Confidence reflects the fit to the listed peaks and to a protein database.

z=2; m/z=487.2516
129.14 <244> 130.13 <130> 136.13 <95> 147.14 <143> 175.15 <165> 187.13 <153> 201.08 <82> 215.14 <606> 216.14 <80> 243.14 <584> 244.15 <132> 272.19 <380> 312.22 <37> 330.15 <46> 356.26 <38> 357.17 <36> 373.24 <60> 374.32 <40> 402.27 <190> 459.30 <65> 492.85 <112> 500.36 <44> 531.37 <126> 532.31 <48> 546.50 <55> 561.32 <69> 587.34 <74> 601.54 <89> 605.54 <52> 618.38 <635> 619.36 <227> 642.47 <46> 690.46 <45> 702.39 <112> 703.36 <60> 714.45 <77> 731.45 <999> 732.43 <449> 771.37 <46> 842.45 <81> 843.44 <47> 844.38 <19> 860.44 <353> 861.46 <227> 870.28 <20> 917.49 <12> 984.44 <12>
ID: EIICKCHK (confidence 80%) or IEICKCHK (confidence 20%)
Precursor neutral mass: 972.489 Da
Assignments (first sequence): {"147.14": "y1", "618.38": "y5", "731.45": "y6", "243.14": "b2", "356.26": "b3", "459.30": "b4", "587.34": "b5", "690.46": "b6", "129.14": "y1-18", "714.45": "y6-17", "215.14": "a2", "619.36": "y5 13C", "732.43": "y6 13C"}

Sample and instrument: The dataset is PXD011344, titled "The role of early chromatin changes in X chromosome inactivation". organism=Mus musculus. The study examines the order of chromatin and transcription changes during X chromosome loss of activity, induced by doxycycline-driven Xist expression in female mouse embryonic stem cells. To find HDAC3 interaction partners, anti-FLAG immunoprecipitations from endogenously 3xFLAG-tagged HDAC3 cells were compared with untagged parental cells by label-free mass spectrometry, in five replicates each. Experimental condition: strain: TX1072 female embryonic stem cell line or derived clone; material: embryonic stem cell nuclear extract; extract: anti-FLAG immunoprecipitation, on-bead digest. The peptides come from proteins digested with trypsin. How were the spectra acquired? On Orbitrap Fusion, using HCD. Fragment m/z values are accurate only to about 0.5.